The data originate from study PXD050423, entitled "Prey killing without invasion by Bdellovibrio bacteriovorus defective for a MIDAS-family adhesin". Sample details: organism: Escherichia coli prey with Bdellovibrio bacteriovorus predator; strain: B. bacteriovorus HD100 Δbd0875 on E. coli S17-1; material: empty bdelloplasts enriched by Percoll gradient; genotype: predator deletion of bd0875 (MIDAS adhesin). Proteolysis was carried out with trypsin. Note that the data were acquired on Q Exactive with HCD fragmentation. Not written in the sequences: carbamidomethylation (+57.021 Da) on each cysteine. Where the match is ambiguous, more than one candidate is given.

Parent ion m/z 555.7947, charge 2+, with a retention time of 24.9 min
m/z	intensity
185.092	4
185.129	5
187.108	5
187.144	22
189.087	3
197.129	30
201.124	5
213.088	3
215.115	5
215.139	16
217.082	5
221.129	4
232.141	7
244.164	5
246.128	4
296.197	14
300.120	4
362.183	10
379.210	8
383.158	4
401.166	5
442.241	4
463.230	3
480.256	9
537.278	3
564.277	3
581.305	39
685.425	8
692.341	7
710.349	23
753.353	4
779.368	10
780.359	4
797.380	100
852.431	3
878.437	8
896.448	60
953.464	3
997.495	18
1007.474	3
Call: LTVSETTFGR, very strong
PTMs: none
Molecular formula: C48H79N13O17
Bonds covered: 8 of 9
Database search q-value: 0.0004
Fragment matches: 232.141 (y2); 379.210 (y3); 480.256 (y4); 581.305 (y5); 710.349 (y6); 797.380 (y7); 896.448 (y8); 997.495 (y9); 215.139 (b2); 215.115 (y2-NH3); 362.183 (y3-NH3); 463.230 (y4-NH3); 564.277 (y5-NH3); 692.341 (y6-H2O); 779.368 (y7-H2O); 780.359 (y7-NH3); 878.437 (y8-H2O); 197.129 (b2-H2O); 296.197 (b3-H2O); 187.144 (a2); 187.108 (VS internal); 189.087 (SE-CO internal); 201.124 (TV internal); 217.082 (SE internal)